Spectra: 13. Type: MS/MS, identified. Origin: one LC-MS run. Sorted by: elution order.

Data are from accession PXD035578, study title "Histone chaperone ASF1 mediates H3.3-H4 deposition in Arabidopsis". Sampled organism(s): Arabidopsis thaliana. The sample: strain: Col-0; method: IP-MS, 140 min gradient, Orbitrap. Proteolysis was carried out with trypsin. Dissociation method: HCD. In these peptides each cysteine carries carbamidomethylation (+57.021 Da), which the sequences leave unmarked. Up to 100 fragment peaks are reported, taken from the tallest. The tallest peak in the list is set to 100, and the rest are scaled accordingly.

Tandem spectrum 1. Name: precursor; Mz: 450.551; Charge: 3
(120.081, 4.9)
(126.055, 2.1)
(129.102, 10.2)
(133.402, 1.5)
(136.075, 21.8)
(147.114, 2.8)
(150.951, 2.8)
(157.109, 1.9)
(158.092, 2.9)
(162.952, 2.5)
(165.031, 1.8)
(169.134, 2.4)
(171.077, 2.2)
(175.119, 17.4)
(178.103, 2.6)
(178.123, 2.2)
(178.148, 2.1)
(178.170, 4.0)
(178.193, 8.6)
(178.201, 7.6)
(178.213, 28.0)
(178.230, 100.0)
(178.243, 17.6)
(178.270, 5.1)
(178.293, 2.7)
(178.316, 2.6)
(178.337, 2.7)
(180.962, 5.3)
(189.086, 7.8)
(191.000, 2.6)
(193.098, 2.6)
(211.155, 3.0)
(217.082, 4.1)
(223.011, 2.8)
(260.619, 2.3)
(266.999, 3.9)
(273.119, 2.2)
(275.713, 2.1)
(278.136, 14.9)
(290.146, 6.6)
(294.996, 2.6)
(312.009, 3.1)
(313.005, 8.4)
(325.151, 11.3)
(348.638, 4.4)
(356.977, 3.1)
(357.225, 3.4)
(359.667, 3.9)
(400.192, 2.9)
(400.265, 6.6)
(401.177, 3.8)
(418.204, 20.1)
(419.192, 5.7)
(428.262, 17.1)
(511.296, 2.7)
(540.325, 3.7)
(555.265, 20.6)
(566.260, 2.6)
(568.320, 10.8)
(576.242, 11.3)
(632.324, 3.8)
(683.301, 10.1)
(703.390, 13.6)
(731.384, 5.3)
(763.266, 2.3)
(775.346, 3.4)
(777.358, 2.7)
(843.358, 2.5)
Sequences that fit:
1) RVTAM[Oxidation]GYHQDR	0.99
Peak assignments:
136.075  immonium Y
555.265  y(4)
418.204  y(3)
175.119  y(1)
428.262  b(4)
278.136  y(4) 2+
568.320  b(6)-CH4SO
290.146  y(2)
400.265  a(4)
731.384  b(7)-CH4SO
120.081  b(2)-NH3 2+
359.667  y(5) 2+
632.324  b(6)
401.177  y(3)-NH3
357.225  b(3)
775.346  y(6)
158.092  y(1)-NH3
400.192  y(3)-H2O
511.296  b(5)-CH4SO
273.119  y(2)-NH3
157.109  y(1)-H2O

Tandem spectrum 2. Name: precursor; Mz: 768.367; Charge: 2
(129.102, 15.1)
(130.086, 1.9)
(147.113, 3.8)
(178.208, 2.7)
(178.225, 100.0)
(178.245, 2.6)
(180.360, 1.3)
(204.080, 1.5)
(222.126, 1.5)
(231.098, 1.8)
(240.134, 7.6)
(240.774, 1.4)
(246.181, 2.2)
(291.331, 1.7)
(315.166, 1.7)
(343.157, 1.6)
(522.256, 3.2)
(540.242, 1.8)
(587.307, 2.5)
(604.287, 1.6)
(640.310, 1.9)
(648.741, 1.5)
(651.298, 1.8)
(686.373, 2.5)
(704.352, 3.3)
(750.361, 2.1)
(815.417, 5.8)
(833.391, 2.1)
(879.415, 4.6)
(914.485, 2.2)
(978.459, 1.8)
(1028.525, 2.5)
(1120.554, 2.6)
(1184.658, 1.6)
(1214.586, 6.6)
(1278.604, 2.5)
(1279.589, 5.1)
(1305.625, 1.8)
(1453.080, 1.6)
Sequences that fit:
1) EKGENVEVEM[Oxidation]EVK	0.99
Peak assignments:
129.102  y(1)-H2O
240.134  b(2)-H2O
1214.586  y(11)-CH4SO
815.417  y(7)-CH4SO
879.415  y(7)
147.113  y(1)
522.256  y(4)
686.373  y(6)-CH4SO
1028.525  y(9)-CH4SO
1278.604  y(11)
587.307  y(5)-CH4SO
246.181  y(2)
914.485  y(8)-CH4SO
750.361  y(6)
130.086  y(1)-NH3
540.242  b(5)-H2O
651.298  y(5)
315.166  b(3)

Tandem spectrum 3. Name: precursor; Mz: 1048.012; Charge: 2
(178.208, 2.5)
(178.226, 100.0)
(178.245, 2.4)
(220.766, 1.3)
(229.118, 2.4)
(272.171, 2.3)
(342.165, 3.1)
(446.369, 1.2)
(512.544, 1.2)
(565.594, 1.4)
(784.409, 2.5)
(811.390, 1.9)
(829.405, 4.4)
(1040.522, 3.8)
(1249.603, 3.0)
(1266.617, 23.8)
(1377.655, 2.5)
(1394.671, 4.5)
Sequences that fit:
1) [Acetyl]-ALDSSGKQPEQQQQQQPR	0.90
Peak assignments:
1266.617  y(10)
1394.671  y(11)
829.405  b(8)
1040.522  y(8)
342.165  b(3)
1377.655  y(11)-NH3
784.409  y(6)
272.171  y(2)
811.390  b(8)-H2O

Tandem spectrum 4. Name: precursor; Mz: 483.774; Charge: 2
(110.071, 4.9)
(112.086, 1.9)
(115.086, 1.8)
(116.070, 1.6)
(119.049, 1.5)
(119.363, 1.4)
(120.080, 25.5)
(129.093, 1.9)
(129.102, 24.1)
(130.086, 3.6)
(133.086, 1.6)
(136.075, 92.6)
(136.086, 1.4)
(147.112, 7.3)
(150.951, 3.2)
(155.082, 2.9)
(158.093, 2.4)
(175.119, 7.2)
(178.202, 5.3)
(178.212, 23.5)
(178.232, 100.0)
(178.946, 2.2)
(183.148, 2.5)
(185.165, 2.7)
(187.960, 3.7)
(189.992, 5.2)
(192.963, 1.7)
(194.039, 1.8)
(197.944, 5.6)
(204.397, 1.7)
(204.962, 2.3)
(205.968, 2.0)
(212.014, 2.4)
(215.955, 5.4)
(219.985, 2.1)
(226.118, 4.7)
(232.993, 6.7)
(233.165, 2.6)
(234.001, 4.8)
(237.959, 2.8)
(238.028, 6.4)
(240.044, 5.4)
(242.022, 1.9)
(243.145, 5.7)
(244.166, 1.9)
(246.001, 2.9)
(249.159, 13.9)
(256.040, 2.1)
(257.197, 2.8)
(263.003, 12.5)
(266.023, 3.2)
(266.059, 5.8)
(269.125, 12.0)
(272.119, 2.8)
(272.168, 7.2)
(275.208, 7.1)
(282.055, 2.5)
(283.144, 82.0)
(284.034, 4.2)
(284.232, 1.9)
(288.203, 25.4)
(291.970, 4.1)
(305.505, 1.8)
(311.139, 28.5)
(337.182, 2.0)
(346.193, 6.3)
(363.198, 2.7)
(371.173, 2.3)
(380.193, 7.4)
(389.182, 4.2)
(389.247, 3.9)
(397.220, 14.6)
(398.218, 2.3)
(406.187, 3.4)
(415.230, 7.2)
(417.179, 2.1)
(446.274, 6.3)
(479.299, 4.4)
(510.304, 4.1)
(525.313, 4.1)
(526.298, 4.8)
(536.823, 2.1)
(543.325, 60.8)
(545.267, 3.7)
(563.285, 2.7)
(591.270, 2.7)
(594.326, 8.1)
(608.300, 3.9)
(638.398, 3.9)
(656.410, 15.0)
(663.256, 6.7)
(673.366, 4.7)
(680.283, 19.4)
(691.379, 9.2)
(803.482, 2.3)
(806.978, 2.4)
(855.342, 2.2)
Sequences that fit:
1) YFLPGNKK	0.99
Peak assignments:
136.075  immonium Y
283.144  a(2)
543.325  y(5)
311.139  b(2)
120.080  immonium F
129.102  y(1)-H2O
656.410  y(6)
397.220  int PGNK
269.125  int PGN
147.112  y(1)
272.168  y(5) 2+
275.208  y(2)
446.274  y(4)
243.145  int NK
526.298  y(5)-NH3
389.247  y(3)
130.086  y(1)-NH3
155.082  int PG
257.197  y(2)-H2O
803.482  y(7)

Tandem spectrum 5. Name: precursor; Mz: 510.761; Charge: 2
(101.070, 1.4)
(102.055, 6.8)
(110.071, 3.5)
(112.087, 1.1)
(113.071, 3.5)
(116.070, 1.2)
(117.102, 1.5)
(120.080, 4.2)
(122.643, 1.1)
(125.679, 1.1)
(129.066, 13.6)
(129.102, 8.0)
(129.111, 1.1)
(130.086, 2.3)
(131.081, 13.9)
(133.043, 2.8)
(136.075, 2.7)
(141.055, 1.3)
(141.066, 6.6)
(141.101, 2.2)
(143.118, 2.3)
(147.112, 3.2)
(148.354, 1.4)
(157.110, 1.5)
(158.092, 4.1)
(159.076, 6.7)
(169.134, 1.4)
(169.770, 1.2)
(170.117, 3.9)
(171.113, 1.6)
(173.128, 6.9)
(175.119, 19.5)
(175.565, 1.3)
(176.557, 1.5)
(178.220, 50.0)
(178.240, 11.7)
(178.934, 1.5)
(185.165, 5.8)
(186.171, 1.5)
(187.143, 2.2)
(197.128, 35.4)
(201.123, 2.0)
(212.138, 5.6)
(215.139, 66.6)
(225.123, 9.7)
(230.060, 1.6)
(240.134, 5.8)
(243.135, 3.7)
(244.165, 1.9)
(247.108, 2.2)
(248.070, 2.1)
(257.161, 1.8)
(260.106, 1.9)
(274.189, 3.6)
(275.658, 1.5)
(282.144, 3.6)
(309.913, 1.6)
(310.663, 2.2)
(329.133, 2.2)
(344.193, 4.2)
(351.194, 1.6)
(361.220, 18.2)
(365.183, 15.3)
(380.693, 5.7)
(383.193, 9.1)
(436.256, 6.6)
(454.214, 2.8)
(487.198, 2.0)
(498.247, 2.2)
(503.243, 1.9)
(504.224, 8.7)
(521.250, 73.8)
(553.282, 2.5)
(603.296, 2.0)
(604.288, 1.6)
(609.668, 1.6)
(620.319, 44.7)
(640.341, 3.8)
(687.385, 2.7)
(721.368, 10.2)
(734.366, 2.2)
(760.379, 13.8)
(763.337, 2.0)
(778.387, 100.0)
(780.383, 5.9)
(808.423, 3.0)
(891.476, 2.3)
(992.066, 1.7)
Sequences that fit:
1) EIGTVCSVR	0.99
Peak assignments:
778.387  y(7)
521.250  y(4)
215.139  a(2)
620.319  y(5)
175.119  y(1)
361.220  y(3)
131.081  int GT-CO
760.379  y(7)-H2O
721.368  y(6)
225.123  b(2)-H2O
383.193  b(4)-H2O
504.224  y(4)-NH3
173.128  int TV-CO
102.055  a(1)
159.076  int GT
141.066  int GT-H2O
380.693  y(7)-H2O 2+
344.193  y(3)-NH3
158.092  y(1)-NH3
243.135  b(2)
274.189  y(2)
282.144  b(3)-H2O
133.043  immonium C(cam)
891.476  y(8)
143.118  int IG-CO
310.663  y(5) 2+
248.070  int CS
603.296  y(5)-NH3
201.123  int TV
260.106  int VC
503.243  y(4)-H2O
257.161  y(2)-NH3
171.113  int IG
230.060  int CS-H2O
157.110  y(1)-H2O
112.087  immonium R-NH3

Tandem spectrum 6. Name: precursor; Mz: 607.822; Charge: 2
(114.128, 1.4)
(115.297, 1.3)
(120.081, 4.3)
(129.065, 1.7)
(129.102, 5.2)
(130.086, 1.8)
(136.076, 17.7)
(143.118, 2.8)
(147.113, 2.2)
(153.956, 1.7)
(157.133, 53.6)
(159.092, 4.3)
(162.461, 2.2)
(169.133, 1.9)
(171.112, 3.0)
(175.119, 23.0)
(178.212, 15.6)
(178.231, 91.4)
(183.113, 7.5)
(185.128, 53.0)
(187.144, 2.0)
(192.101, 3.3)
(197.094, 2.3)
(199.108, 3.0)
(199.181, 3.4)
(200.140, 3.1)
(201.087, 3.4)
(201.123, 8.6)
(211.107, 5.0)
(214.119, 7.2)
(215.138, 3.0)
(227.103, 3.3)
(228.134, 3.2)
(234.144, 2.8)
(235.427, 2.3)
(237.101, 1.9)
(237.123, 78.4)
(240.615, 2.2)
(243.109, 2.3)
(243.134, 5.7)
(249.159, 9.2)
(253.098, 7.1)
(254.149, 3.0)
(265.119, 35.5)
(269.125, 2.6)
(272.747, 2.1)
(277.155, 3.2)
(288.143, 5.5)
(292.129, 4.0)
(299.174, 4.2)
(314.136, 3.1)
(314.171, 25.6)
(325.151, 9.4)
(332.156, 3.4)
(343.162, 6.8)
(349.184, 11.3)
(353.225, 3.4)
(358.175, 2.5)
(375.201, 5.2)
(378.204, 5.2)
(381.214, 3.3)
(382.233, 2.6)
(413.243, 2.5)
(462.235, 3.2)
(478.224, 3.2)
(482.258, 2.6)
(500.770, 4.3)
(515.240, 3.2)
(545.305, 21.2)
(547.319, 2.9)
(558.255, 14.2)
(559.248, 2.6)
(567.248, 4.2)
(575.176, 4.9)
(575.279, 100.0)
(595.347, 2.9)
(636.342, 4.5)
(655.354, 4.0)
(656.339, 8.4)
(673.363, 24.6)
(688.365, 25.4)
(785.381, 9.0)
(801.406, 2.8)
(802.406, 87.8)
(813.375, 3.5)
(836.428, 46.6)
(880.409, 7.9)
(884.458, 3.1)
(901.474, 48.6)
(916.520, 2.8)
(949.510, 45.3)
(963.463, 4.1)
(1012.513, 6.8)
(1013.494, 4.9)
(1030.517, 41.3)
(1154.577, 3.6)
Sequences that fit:
1) ALEVNLPESSR	0.99
Peak assignments:
575.279  y(5)
802.406  y(7)
157.133  a(2)
185.128  b(2)
901.474  y(8)
1030.517  y(9)
314.171  b(3)
688.365  y(6)
175.119  y(1)
558.255  y(5)-NH3
349.184  y(3)
325.151  int EVN-H2O
785.381  y(7)-NH3
214.119  int VN
1012.513  y(9)-H2O
343.162  int EVN
243.134  int LE
288.143  y(5) 2+
1013.494  y(9)-NH3
332.156  y(3)-NH3
227.103  int PE
228.134  int NL
478.224  y(4)
200.140  int NL-CO
314.136  int PES
215.138  int LE-CO
199.108  int PE-CO
413.243  b(4)

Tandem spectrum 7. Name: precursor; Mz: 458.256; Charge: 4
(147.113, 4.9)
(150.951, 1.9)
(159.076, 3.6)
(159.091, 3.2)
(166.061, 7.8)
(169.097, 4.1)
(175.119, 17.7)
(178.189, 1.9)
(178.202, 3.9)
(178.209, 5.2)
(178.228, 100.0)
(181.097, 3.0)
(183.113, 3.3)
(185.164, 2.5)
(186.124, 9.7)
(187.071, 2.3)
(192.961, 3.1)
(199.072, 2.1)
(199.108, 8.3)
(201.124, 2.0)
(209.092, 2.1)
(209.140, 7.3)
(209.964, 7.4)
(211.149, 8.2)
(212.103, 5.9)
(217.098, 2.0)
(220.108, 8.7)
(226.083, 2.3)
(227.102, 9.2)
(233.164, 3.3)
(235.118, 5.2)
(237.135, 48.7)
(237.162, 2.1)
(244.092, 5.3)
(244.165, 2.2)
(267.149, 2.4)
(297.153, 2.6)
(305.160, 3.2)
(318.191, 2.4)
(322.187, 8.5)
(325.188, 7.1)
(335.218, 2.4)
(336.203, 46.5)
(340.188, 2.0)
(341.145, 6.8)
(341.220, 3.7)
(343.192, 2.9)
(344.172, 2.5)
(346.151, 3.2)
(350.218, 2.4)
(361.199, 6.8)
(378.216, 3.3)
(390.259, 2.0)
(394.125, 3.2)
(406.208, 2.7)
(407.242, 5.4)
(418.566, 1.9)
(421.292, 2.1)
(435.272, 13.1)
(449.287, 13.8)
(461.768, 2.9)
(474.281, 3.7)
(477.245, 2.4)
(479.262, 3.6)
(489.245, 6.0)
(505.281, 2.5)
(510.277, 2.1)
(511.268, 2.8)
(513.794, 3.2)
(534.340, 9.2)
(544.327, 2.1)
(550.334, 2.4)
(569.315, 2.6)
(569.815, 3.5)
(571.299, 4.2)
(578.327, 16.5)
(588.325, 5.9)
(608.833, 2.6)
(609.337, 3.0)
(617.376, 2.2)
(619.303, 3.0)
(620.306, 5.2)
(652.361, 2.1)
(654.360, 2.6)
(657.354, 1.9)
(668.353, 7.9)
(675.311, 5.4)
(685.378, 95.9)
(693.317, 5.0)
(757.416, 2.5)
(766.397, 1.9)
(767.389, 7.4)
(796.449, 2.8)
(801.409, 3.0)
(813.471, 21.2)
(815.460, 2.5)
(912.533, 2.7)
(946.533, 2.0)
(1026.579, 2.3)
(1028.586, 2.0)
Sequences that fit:
1) VHVIEPENVKPNLWR	0.99
Peak assignments:
685.378  y(5)
237.135  b(2)
336.203  b(3)
813.471  y(6)
175.119  y(1)
578.327  b(5)
449.287  b(4)
227.102  int EP
199.108  int EP-CO
668.353  y(5)-NH3
209.140  a(2)
325.188  int PNL
341.145  int PEN
361.199  y(2)
588.325  y(4)
212.103  int PN
407.242  y(6) 2+
244.092  int EN
571.299  y(4)-NH3
474.281  y(3)
479.262  int HVIE
569.815  y(9)-H2O 2+ 13C
159.091  immonium W
513.794  y(8) 2+
343.192  y(5) 2+
511.268  int PNLW
796.449  y(6)-NH3
912.533  y(7)
569.315  y(9)-H2O 2+
344.172  y(2)-NH3
505.281  y(8)-NH3 2+
550.334  a(5)
350.218  int HVI
318.191  b(3)-H2O
1026.579  y(8)
226.083  int EN-H2O
209.092  int EP-H2O
421.292  a(4)
340.188  int IEP

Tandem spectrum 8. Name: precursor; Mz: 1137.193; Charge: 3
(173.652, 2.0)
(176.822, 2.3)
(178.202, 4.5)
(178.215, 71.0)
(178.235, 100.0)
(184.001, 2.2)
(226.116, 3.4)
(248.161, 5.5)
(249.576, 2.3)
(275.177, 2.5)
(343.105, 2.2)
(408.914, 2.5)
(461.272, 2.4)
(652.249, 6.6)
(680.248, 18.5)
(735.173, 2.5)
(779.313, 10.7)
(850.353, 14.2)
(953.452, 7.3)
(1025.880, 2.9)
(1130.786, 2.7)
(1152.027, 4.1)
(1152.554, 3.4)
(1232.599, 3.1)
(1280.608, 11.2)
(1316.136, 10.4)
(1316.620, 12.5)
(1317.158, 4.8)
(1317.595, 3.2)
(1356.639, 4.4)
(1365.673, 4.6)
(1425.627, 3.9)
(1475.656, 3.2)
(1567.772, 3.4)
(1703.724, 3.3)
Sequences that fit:
1) [Gln->pyro-Glu]-QCAEAHVAPSIIEDGEIDREVNCGSEVNVTK	0.90
Peak assignments:
680.248  b(6)
850.353  b(8)
1280.608  y(23) 2+
779.313  b(7)
1316.136  y(24) 2+
953.452  y(17) 2+
652.249  a(6)
248.161  y(2)
1365.673  y(25) 2+
1152.027  b(21) 2+
1425.627  b(26) 2+
1317.595  b(24) 2+
461.272  y(4)
343.105  b(3)

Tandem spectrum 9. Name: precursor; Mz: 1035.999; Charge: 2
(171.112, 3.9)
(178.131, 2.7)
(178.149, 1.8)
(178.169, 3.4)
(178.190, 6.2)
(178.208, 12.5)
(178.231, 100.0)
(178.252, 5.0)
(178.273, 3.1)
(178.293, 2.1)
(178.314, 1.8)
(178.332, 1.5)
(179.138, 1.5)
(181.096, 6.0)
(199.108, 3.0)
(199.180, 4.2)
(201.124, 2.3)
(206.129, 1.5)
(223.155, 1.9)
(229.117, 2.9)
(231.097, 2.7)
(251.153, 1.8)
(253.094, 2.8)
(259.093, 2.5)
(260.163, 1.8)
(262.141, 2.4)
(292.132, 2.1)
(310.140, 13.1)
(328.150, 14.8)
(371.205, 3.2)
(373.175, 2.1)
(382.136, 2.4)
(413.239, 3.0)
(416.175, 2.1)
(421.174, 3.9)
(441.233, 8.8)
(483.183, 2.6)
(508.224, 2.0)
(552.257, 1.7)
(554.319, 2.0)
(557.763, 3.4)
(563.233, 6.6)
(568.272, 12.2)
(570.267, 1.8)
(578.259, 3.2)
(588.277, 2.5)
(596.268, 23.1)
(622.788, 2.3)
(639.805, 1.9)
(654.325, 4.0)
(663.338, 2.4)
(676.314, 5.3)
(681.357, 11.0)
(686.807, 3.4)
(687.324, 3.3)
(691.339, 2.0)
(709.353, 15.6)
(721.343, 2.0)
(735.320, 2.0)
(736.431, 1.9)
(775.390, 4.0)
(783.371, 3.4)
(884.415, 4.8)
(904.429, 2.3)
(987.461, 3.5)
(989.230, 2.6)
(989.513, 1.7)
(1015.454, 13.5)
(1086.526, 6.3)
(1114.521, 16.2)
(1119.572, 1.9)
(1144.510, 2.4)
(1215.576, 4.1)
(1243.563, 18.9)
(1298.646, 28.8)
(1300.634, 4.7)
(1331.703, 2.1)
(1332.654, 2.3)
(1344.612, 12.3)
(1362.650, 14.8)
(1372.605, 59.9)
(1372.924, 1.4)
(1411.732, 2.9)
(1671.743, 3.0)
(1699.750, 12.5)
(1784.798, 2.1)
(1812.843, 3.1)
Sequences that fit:
1) LTEDHIPM[Oxidation]LTEVLGDEDK	0.90
Peak assignments:
1298.646  y(12)-CH4SO
596.268  b(5)
709.353  b(6)
1362.650  y(12)
568.272  a(5)
681.357  a(6)
563.233  y(5)
676.314  y(6)
775.390  y(7)
987.461  y(9)-H2O
578.259  b(5)-H2O
1411.732  y(13)-CH4SO
262.141  y(2)
904.429  y(8)
373.175  y(3)-H2O
691.339  b(6)-H2O
639.805  b(11)-H2O 2+
Probably co-isolated: VDRPADETMVEEPTEIIGA [z=2] - y(3) 260.163, b(3) 371.205, b(6) 654.325, b(8) 884.415, b(9) 1015.454, b(10) 1114.521, b(11) 1243.563, b(12) 1372.605, b(15) 1699.750, b(16) 1812.843

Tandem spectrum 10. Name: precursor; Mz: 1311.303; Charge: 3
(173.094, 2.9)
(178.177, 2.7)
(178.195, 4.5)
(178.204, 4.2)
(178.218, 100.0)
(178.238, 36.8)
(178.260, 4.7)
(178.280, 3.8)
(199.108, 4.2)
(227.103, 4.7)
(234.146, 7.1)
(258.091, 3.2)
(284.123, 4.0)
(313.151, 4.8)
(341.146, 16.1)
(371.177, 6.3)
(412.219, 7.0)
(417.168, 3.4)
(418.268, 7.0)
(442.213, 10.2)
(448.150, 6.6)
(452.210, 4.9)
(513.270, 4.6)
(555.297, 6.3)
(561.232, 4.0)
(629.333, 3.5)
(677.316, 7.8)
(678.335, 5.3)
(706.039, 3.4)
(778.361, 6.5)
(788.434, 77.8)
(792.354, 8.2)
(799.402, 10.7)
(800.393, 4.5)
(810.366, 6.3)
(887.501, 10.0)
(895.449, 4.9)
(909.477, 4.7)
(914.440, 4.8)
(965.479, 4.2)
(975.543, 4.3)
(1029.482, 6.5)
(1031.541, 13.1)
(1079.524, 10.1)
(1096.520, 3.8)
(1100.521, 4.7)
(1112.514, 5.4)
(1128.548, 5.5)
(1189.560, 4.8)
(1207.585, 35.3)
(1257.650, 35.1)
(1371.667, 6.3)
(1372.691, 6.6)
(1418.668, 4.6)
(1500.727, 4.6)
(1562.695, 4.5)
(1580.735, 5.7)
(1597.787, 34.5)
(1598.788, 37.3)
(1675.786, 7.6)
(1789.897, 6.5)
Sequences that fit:
1) ATASVTPQHWQPNSGLLM[Oxidation]ANDVPENPEGSVPCIALSK	0.90
Peak assignments:
788.434  y(7)
1598.788  y(15) 13C
1207.585  b(11)
1257.650  y(12)
1597.787  y(15)
341.146  int PEN
1031.541  y(10)
799.402  y(15) 2+
442.213  int PCIA
1079.524  b(10)
887.501  y(8)
677.316  int PQHWQ
1675.786  b(16)
234.146  y(2)
412.219  b(5)-H2O
418.268  y(4)
448.150  int M[Oxidation]AND
1371.667  y(13)
555.297  int PCIAL
371.177  int PCI
1580.735  y(15)-NH3
313.151  b(4)-H2O
1189.560  b(11)-H2O
227.103  int PE
1418.668  b(13)
513.270  b(6)-H2O
1500.727  y(14)
199.108  int TP
284.123  int PEG
629.333  y(12) 2+
258.091  int PC
173.094  b(2)

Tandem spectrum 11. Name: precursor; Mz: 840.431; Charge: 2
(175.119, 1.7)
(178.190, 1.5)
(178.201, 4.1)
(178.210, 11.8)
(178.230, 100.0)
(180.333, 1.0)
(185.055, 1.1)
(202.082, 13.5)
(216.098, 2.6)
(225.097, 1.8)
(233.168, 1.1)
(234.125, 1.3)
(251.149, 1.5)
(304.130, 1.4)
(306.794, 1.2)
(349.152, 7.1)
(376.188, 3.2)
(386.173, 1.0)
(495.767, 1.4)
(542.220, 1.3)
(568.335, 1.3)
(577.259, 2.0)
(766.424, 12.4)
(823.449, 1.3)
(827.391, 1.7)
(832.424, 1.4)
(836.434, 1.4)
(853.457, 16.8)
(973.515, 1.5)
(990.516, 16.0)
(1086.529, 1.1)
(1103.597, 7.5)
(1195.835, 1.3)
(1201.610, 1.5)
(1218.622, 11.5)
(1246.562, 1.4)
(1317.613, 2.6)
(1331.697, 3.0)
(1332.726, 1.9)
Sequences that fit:
1) SNFIDLHSPTFVFR	0.99
Peak assignments:
853.457  y(7)
990.516  y(8)
202.082  b(2)
766.424  y(6)
1218.622  y(10)
1103.597  y(9)
349.152  b(3)
376.188  int FID
1331.697  y(11)
577.259  b(5)
225.097  int HS
827.391  b(7)
175.119  y(1)
251.149  int LH
1201.610  y(10)-NH3
495.767  y(8) 2+
836.434  y(7)-NH3
568.335  y(4)
185.055  b(2)-NH3

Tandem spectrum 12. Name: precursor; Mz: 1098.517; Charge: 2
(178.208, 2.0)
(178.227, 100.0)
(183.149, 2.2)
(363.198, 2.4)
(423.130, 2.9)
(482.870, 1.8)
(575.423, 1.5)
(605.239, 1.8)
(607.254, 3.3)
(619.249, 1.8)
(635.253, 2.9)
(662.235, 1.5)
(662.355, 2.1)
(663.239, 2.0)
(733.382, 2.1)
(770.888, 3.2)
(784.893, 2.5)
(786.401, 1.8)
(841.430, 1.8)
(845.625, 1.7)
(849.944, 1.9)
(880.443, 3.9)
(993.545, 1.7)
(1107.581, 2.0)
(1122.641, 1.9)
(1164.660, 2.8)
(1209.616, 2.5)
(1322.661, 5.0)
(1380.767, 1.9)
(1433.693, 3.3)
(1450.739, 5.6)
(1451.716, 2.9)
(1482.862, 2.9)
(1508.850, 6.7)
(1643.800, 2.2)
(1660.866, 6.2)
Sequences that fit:
1) DEGSM[Oxidation]PIQNTNLFAALDTSR	0.90
Peak assignments:
1660.866  y(15)
1450.739  y(13)
1322.661  y(12)
880.443  y(8)
1433.693  y(13)-NH3
363.198  y(3)
662.355  y(6)
733.382  y(7)
1107.581  y(10)
993.545  y(9)

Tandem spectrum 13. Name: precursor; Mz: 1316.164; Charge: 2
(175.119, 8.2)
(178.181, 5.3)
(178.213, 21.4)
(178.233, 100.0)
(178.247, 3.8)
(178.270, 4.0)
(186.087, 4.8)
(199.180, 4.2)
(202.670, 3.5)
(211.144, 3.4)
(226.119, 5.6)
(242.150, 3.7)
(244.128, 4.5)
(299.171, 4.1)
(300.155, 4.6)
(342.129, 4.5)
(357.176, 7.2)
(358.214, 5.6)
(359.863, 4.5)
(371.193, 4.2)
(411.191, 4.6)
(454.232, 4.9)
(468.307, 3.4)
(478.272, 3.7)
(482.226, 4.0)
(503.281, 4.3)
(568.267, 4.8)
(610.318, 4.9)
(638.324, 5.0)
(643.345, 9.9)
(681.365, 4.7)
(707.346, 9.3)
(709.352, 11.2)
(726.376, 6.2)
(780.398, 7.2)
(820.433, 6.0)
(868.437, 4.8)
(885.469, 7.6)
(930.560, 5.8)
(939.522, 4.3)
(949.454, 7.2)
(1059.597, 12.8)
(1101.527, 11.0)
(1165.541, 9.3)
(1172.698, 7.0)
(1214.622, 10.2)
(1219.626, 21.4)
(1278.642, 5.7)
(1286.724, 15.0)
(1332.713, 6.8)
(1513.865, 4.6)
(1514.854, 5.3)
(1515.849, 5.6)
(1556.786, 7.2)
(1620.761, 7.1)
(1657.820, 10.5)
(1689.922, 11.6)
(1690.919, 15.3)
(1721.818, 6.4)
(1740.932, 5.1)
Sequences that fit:
1) ANLQDLAALTGGEVITDELGM[Oxidation]NLEK	0.90
Peak assignments:
709.352  b(7)-NH3
1657.820  y(16)-CH4SO
1214.622  y(23)-H2O 2+
707.346  y(6)
1165.541  y(10)
885.469  y(8)-CH4SO
1556.786  y(15)-CH4SO
780.398  b(8)-NH3
357.176  int LQD
949.454  y(8)
1620.761  y(15)
1721.818  y(16)
726.376  b(7)
820.433  y(7)
1278.642  y(11)
638.324  b(6)-NH3
186.087  b(2)
300.155  int DLA
503.281  y(4)
371.193  int DLAA
299.171  b(3)